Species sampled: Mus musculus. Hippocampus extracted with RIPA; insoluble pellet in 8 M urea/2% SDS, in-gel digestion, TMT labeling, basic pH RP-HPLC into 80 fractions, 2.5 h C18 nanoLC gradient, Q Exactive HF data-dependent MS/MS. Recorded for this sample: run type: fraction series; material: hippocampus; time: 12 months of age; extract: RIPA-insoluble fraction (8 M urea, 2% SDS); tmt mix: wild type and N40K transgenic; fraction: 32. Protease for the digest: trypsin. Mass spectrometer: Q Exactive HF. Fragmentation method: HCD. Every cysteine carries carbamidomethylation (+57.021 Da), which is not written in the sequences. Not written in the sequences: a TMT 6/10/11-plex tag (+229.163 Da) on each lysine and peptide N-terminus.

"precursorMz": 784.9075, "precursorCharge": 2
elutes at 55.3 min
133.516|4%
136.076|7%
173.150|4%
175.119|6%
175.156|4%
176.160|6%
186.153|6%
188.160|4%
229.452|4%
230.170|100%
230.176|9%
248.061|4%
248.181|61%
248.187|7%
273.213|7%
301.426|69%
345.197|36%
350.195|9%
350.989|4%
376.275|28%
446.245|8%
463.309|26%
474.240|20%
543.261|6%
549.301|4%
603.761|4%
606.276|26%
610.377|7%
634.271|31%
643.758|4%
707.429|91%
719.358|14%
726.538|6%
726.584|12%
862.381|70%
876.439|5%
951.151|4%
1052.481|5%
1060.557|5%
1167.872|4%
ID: DECIDPFSK (very strong, 99%)
Calculated monoisotopic mass: 1567.7958 Da; Precursor error: +3.0 ppm; Bond coverage: 7 of 8; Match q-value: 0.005; Protein match: RNA polymerase II subunit A C-terminal domain phosphatase (Ctdp1, Q7TSG2); Position in protein: 275-283; Protein's organism: Mus musculus; Precursor neutral mass: 1567.800 Da
Fragment assignments: 230.170: cleaved tag, 345.197: b1, 376.275: y1, 446.245: a2, 463.309: y2, 474.240: b2, 606.276: a3, 610.377: y3, 634.271: b3, 707.429: y4, 862.381: b5